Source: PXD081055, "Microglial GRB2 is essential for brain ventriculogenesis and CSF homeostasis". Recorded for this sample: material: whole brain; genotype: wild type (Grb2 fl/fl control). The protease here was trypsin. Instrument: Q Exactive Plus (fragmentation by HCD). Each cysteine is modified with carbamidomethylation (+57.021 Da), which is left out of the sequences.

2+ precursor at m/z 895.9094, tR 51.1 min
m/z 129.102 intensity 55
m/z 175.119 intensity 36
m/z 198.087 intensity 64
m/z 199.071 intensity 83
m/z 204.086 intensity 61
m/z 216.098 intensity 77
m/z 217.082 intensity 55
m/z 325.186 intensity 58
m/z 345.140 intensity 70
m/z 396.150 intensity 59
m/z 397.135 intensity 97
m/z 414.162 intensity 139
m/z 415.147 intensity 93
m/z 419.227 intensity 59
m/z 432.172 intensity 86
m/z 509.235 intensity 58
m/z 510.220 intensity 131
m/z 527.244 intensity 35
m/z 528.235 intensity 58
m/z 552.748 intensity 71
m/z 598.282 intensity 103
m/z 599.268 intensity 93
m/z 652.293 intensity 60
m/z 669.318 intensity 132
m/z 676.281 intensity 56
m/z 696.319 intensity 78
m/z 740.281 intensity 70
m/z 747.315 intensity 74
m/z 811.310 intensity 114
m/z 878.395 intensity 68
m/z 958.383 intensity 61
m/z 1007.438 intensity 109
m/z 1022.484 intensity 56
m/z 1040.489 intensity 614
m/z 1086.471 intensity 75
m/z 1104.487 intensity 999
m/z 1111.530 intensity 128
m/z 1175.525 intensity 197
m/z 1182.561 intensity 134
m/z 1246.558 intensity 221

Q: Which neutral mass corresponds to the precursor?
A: 1789.804 Da, which is the difference m/z − 1.00728 multiplied by 2.

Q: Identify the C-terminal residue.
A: Lysine (K).

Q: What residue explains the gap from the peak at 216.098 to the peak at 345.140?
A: The match is glutamate (E): gap 129.042, residue mass 129.043.

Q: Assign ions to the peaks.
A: [(740.28, "y(6)"), (811.31, "y(7)"), (1007.44, "y(9)"), (1104.49, "y(10)"), (552.75, "y(10) 2+"), (1175.53, "y(11)"), (1246.56, "y(12)"), (216.10, "b(2)"), (345.14, "b(3)"), (432.17, "b(4)"), (129.10, "y(1)-H2O"), (676.28, "y(6)-CH4SO"), (747.32, "y(7)-CH4SO"), (1040.49, "y(10)-CH4SO"), (1086.47, "y(10)-H2O"), (1111.53, "y(11)-CH4SO"), (1182.56, "y(12)-CH4SO"), (198.09, "b(2)-H2O"), (199.07, "b(2)-NH3"), (414.16, "b(4)-H2O"), (415.15, "b(4)-NH3"), (527.24, "b(5)-H2O"), (528.24, "b(5)-NH3"), (598.28, "b(6)-H2O"), (599.27, "b(6)-NH3"), (669.32, "b(7)-H2O"), (217.08, "internal-SE")]

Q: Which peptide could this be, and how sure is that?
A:
1) QSESIAAPPVASEDM[Oxidation]DK (0.99)

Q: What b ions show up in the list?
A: b2, b3 and b4.